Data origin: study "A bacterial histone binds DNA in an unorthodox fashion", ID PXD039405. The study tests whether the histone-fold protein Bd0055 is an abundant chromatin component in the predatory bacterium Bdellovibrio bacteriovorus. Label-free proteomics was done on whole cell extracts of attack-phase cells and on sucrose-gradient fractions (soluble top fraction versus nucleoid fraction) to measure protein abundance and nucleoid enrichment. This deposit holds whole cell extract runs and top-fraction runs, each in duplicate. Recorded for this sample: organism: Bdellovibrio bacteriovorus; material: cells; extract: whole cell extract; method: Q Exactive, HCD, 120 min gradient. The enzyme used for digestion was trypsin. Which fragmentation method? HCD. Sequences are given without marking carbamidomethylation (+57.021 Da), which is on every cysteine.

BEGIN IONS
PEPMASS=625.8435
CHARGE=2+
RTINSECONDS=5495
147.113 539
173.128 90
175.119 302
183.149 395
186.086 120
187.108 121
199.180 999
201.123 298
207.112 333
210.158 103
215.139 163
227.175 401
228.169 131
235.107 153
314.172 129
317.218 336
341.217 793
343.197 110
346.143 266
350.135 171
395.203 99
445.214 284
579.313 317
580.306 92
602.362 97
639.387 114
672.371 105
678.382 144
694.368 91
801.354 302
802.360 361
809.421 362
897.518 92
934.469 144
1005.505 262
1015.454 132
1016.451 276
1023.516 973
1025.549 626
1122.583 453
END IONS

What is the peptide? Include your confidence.
KVDVMVFDAVK
Match probability: 0.99

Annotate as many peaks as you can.
147.11 (y1), 210.16 (b2-H2O), 228.17 (b2), 314.17 (int. VDV), 317.22 (y3), 343.20 (b3), 346.14 (int. DVM), 445.21 (int. VDVM), 579.31 (y5), 672.37 (b6), 678.38 (y6), 809.42 (y7), 934.47 (b8), 1005.51 (b9), 1023.52 (y9), 1122.58 (y10)

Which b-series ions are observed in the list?
b2, b3, b6, b8 and b9.

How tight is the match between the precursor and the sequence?
Calculated m/z 625.8443 implies an error of -1.3 ppm.